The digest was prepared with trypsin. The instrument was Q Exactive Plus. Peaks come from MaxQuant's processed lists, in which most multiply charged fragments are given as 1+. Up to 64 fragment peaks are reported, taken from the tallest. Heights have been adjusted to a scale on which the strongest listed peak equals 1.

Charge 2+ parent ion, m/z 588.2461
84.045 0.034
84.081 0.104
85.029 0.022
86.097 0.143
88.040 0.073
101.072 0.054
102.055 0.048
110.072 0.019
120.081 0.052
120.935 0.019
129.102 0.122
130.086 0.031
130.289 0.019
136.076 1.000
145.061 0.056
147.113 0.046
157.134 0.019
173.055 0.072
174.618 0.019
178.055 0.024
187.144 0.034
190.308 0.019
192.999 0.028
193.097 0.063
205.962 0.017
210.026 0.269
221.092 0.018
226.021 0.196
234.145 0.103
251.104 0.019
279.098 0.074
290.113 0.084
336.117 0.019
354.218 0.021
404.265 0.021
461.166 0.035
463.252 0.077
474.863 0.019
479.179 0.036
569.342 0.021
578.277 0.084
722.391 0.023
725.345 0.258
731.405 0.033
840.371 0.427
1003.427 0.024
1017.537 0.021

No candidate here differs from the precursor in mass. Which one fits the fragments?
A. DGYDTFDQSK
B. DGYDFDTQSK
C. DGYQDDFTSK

DGYDFDTQSK, labeled B. Count the b and y ions that match: 7 for A, 9 for B and 6 for C.

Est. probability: 99%
Ion assignments:
m/z 84.045: Imm-Q-NH3
m/z 84.081: Imm-K-NH3
m/z 88.040: a1
m/z 101.072: Imm-Q
m/z 120.081: Imm-F
m/z 129.102: y1-H2O
m/z 130.086: y1-NH3
m/z 136.076: Imm-Y
m/z 145.061: a2
m/z 147.113: y1
m/z 173.055: b2
m/z 193.097: internal-GY-CO
m/z 221.092: internal-GY
m/z 234.145: y2
m/z 251.104: internal-YD-CO
m/z 279.098: internal-YD
m/z 336.117: b3
m/z 463.252: y4
m/z 479.179: internal-DFDT
m/z 578.277: y5
m/z 725.345: y6
m/z 840.371: y7
m/z 1003.427: y8